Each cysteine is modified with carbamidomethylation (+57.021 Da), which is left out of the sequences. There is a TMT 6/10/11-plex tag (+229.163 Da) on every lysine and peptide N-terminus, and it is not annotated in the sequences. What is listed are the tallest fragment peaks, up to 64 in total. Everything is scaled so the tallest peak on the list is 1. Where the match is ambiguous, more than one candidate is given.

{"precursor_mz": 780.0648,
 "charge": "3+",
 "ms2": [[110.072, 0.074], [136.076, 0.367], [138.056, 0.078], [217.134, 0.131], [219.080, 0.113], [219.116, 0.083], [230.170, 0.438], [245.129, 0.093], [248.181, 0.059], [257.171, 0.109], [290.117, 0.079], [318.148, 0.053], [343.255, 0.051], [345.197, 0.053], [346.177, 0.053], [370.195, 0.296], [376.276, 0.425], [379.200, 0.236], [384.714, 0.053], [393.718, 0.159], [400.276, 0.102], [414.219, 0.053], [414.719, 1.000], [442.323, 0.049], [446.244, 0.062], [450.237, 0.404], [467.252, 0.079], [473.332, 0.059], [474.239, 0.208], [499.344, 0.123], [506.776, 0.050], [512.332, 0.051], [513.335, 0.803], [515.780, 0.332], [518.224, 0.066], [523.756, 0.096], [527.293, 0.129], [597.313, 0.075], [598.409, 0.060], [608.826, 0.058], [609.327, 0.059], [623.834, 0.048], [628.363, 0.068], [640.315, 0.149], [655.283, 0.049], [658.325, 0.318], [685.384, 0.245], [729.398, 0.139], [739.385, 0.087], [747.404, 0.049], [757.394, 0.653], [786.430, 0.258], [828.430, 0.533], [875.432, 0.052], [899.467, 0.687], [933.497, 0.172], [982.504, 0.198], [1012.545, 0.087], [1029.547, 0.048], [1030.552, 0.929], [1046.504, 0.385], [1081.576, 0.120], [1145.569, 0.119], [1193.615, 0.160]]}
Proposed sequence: DEPSVAAM(ox)VYPFTGDHK
Posterior probability: 99%
Runners-up: none
Modified residues: oxidation on M8; Elemental formula: C99[13C]8H162N22[15N]2O32S; Error: +0.4 ppm; Explained intensity: 74%; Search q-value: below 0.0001; Source protein: ATP-citrate synthase (Acly, P16638); Residues: 521-537; Organism: Rattus norvegicus
Fragment ions: imm H = 110.072, imm Y = 136.076, int. PF-CO = 217.134, int. AM(ox) = 219.080, whole tag = 230.170, int. PF = 245.129, y2^2 = 257.171, int. AAM(ox) = 290.117, int. AM(ox)V = 318.148, b1 = 345.197, int. PFT = 346.177, y1 = 376.276, y5-H2O^2 = 384.714, y5^2 = 393.718, a2 = 446.244, y6^2 = 467.252, b2 = 474.239, y7-H2O^2 = 506.776, y2 = 513.335, y7^2 = 515.780, int. PFTGD = 518.224, y8^2 = 597.313, y3 = 628.363, b4-H2O = 640.315, int. PFTGDH = 655.283, b4 = 658.325, y4 = 685.384, a5 = 729.398, b5-H2O = 739.385, b5 = 757.394, y5 = 786.430, b6 = 828.430, b7 = 899.467, y6 = 933.497, b8-CH4SO = 982.504, y7-H2O = 1012.545, y7 = 1030.552, b8 = 1046.504, b9-CH4SO = 1081.576, b9 = 1145.569, y8 = 1193.615

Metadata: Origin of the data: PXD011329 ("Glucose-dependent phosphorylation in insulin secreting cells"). Taxonomy: Rattus norvegicus. Experimental condition: strain: INS-1E; material: cell lysate; medium: Krebs-Ringer bicarbonate HEPES buffer; multiplexed conditions: high glucose 16.7 mM and low glucose 2.5 mM at 5, 30 and 60 min. Protease: trypsin. Note that the instrument was LTQ Orbitrap Elite.